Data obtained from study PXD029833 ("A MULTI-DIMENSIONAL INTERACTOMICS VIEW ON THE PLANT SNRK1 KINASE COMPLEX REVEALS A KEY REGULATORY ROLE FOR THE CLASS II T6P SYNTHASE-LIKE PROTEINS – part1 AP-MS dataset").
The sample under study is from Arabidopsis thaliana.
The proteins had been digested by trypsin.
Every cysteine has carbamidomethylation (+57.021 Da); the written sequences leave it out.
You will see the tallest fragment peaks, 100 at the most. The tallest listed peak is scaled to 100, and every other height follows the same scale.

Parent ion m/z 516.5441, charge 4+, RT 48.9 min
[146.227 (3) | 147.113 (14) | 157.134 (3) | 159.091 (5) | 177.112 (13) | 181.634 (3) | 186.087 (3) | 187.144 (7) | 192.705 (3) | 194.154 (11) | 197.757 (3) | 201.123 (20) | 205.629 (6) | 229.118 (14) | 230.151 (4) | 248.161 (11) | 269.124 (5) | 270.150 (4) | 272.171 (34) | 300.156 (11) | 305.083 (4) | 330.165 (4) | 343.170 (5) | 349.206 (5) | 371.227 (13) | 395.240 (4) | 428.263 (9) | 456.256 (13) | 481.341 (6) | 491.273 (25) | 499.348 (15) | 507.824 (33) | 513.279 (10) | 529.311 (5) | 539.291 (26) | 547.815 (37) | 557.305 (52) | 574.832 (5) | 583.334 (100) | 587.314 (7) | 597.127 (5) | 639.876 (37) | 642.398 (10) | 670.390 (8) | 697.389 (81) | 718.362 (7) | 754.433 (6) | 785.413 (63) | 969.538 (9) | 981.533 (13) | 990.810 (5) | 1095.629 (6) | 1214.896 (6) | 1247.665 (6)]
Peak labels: 147.11 is y1 | 248.16 is y2 | 349.21 is y3 | 981.53 is y7 | 491.27 is y7^2+ | 547.82 is y8^2+ | 583.33 is y9^2+ | 639.88 is y10^2+ | 697.39 is y11^2+ | 343.17 is b3 | 456.26 is b4 | 557.31 is b5 | 670.39 is b6 | 785.41 is b7 | 969.54 is b9 | 529.31 is b13^3+ | 230.15 is y2-18 | 269.12 is b2-17 | 539.29 is b5-18 | 270.15 is b5-18^2+ | 428.26 is a4 | 201.12 is internal ID-28 | 229.12 is internal ID | 300.16 is internal DIA | 330.17 is internal TID | 159.09 is imm(W)
Candidates, best first:
- ERGITIDIALWK(+42.05)FETTK [0.85]
Modifications: trimethylation on K12 | Bond coverage: 12 of 16 | Measured neutral mass: 2062.147 Da | Order not fixed by the main ion series: E1-G3, W11-F13